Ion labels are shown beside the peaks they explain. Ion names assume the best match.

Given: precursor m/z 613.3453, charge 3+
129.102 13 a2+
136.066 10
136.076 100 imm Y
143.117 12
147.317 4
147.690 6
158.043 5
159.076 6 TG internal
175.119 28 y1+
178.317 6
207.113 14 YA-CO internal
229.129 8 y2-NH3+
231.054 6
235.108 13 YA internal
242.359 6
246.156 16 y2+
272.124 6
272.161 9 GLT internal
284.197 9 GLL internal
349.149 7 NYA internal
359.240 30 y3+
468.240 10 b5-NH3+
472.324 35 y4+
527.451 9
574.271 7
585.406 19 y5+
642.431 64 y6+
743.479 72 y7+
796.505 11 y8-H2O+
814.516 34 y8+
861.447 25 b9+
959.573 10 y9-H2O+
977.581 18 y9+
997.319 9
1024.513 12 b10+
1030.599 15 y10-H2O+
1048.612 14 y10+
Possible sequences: {"VGLTNYAAAYATGLLLAR": "confident, 99%"}
PTMs: none; Monoisotopic mass: 1837.0098 Da; Error: +2.3 ppm; Matched intensity: 87%; Bond coverage: 10 of 17; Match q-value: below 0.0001; Protein: Large ribosomal subunit protein uL18 (LOC103511085, A0A1S3D5P5)

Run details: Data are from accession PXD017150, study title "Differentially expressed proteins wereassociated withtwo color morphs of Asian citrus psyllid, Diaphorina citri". The sample was obtained from Diaphorina citri. The study compares protein profiles of blue and non-blue (gray and yellow) color morphs of the Asian citrus psyllid, which differ in flight capacity and in how efficiently they transmit the Huanglongbing-associated bacterium. It also asks how infection with that bacterium changes the abundance of immunity-related proteins in each morph. The protein sample was treated with trypsin for digestion. For these measurements the instrument was Q Exactive.